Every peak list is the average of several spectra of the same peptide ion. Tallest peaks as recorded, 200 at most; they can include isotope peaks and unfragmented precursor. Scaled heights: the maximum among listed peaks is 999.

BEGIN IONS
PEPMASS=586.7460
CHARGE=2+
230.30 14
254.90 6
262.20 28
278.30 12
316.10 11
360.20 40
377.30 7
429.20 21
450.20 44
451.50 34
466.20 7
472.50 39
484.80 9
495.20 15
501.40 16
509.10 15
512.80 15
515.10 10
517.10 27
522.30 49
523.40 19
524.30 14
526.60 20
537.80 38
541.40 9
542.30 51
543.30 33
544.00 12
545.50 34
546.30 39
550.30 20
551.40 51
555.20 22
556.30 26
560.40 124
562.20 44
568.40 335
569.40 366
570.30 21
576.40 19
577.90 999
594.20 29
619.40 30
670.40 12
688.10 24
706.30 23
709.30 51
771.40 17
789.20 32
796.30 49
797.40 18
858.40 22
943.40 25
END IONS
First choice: QTM(+15.99)SDGSTSSR - high
Formula: C42H73N15O22S
Monoisotopic mass: 1171.4775 Da
Share of listed intensity explained: 42%
Cleavages seen: 5 of 10
Protein match: Mitochondrial import inner membrane translocase subunit tim44 (tim44, O60084)
Identified fragments: 262.20 y2; 360.20 b3-NH3; 450.20 y4; 562.20 b5-NH3; 577.90 p-H2O++; 594.20 y6; 706.30 b7-NH3; 709.30 y7; 943.40 y9

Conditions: Sample origin: Schizosaccharomyces pombe. Dissociation method: CID. Fragment masses are of low resolution, good to about 0.5 m/z.